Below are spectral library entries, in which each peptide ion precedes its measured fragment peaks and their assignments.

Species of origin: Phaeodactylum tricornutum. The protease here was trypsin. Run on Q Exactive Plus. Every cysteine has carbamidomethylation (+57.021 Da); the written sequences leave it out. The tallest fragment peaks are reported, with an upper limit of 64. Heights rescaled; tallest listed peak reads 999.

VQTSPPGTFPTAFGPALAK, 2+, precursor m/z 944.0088
130.086; 80 y1-NH3
136.075; 150
143.118; 112
147.113; 132 y1
155.081; 31 int. PG
157.096; 29 int. SP-CO
159.091; 33
169.096; 31 int. PA
171.076; 63
175.119; 145
185.092; 61 int. SP
200.102; 27
200.139; 95 a2
201.123; 31 y2-NH3
211.107; 117 b2-NH3
212.102; 61 int. QT-H2O
213.087; 33
213.159; 33
214.154; 32
218.149; 164 y2
226.119; 65 int. GPA
228.134; 408 b2
230.113; 30 int. QT
242.149; 31
252.134; 30 int. PPG
268.128; 27
311.170; 96 b3-H2O
313.188; 29
325.186; 32
327.130; 74
329.181; 81 b3
331.234; 68 y3
335.173; 29
353.182; 81 int. PPGT
389.183; 29
398.203; 103 b4-H2O
403.197; 37 int. PGTF
499.323; 91 y5
500.250; 89 int. PPGTF
556.346; 158 y6
571.286; 32 int. PTAFGP
687.875; 91 y14++
703.411; 99 y7
727.391; 106 y15-H2O++
736.399; 999 y15++
769.384; 70
774.449; 73 y8
916.450; 78
926.419; 73
972.553; 312 y10
1119.612; 116 y11
1130.548; 74
1141.562; 105
1201.568; 30
1254.648; 31
1260.589; 71
1277.697; 80 y13
1356.718; 28 y14-H2O
1374.741; 302 y14
1453.774; 26 y15-H2O
1471.790; 396 y15
1558.833; 37 y16
1559.801; 29
1659.874; 30 y17
Probability correct: 0.99

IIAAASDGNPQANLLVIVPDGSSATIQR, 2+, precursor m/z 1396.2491
204.086; 17
226.118; 23 int. PQ
227.175; 18 b2
240.020; 14
245.480; 14
256.163; 15 int. IAA
297.154; 21 int. PQA
298.210; 17 b3
303.177; 28 y2
327.202; 34 int. IAAA
335.148; 15
369.251; 19 b4
410.238; 15
411.197; 25 int. NPQA
440.286; 31 b5
507.254; 19
524.280; 69 int. PQANL
637.363; 34 int. PQANLL
699.377; 226 b8
770.405; 80
796.375; 27 b9-NH3
797.407; 23
813.404; 67 b9
815.419; 21
819.430; 339 y8
849.530; 17
871.460; 70
970.526; 20
1013.511; 25 y10-H2O
1014.482; 19 y10-NH3
1021.493; 18 b11-NH3
1031.510; 999 y10
1112.572; 23 y11-H2O
1130.578; 462 y11
1224.612; 27
1243.668; 337 y12
1336.678; 64 b14
1342.733; 221 y13
1343.719; 137
1404.660; 29
1455.821; 136 y14
1456.806; 108
1516.764; 140
1568.900; 63 y15
1631.835; 20
1682.953; 79 y16
1683.927; 26
1753.967; 60 y17
1979.096; 160 y19
2150.200; 21
Probability correct: 0.99

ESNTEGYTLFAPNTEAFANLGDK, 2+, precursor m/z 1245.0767
201.123; 44
215.136; 46 int. TL
226.083; 38
257.123; 43
288.116; 54 int. TEG
304.127; 40
304.206; 37
313.109; 52 b3-H2O
315.128; 51
319.161; 87 y3
328.009; 41
350.137; 44
389.914; 40
396.150; 73
414.158; 84 b4-H2O
432.169; 58 b4
432.188; 28
432.240; 39 y4
453.171; 42
520.431; 46
525.191; 66
538.785; 50
543.203; 57 b5-H2O
546.283; 63 y5
617.324; 214 y6
660.285; 51
667.287; 41
764.389; 142 y7
764.459; 13
835.427; 163 y8
864.344; 62 b8-H2O
865.326; 56 b8-NH3
915.387; 42
958.443; 62
959.423; 55
976.440; 50
977.426; 59 b9-H2O
997.502; 44
1003.960; 46
1065.515; 64 y10
1179.562; 52 y11
1201.579; 69
1258.615; 84 y12-H2O
1259.603; 92 y12-NH3
1276.617; 999 y12
1305.567; 45
1329.644; 59 y13-H2O
1347.651; 574 y13
1413.699; 52
1494.708; 470 y14
1607.809; 175 y15
1708.854; 189 y16
1709.832; 57
2143.035; 59
2144.029; 157
Probability correct: 0.99

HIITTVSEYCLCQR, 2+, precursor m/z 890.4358
129.102; 204
130.085; 83
133.042; 31 immonium C(cam)
136.075; 219 immonium Y
138.065; 39
143.117; 39
147.112; 85
155.081; 50
175.118; 201 y1
178.133; 130
187.107; 43 int. VS
219.148; 296
223.155; 999 a2
226.118; 34
228.133; 30
233.127; 39
235.142; 42
247.142; 125
251.149; 620 b2
261.122; 103
284.170; 88
300.119; 32
346.221; 353 b3-H2O
360.190; 46
364.235; 173 b3
375.201; 86
447.269; 31 b4-H2O
464.248; 36
475.215; 37
549.314; 31
643.335; 35
672.325; 84
726.359; 88
736.322; 40 y5
753.415; 100
758.362; 40
817.418; 101
818.435; 36
867.463; 53
872.426; 30
873.385; 105
874.732; 32
899.384; 101 y6
915.354; 46
925.390; 34
931.464; 50
982.488; 32
1046.489; 115
1085.471; 92
1115.460; 272 y8
1145.573; 113
1150.524; 32
1214.527; 168 y9
1215.545; 82
1248.520; 36
1315.573; 142 y10
1325.613; 31
1341.675; 160
1361.665; 32
1405.670; 164
1416.620; 395 y11
1436.625; 39
1529.702; 824 y12
1642.772; 97
Probability correct: 0.90

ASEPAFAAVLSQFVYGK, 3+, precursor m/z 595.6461
129.101; 393 y1-H2O
136.075; 804 immonium Y
141.065; 223 b2-H2O
141.101; 123
147.112; 256 y1
157.132; 492
159.075; 203 b2
169.096; 449
175.118; 294
183.148; 275
185.127; 224
185.164; 572
186.122; 101 y2-H2O
199.069; 128
201.122; 226
204.133; 546 y2
211.142; 349
213.158; 242
216.097; 505
270.106; 224 b3-H2O
287.004; 102
290.146; 86 int. AFA
311.171; 92 int. LSQ-H2O
316.129; 162
316.163; 426 int. PAF
329.180; 99 int. LSQ
355.068; 239
357.065; 368
363.163; 320 int. SQF
367.196; 852 y3
375.198; 102 int. QFV
387.200; 359 int. PAFA
444.291; 246
458.238; 585 int. PAFAA
462.231; 127 int. SQFV
463.159; 499
466.262; 330 y4
548.253; 96
550.796; 115
557.307; 219 int. PAFAAV
572.348; 258
575.310; 101
576.246; 262
585.261; 93 b6-H2O
586.790; 127
613.330; 490 y5
647.317; 102
656.297; 119 b7-H2O
659.259; 210
674.308; 120 b7
675.310; 277
685.432; 282
727.334; 97 b8-H2O
745.352; 278 b8
772.344; 268
784.339; 90
814.926; 100
828.418; 999 y7
843.382; 407
895.571; 736
896.564; 912
941.507; 487 y8
1006.443; 630
1040.578; 135 y9
Probability correct: 0.99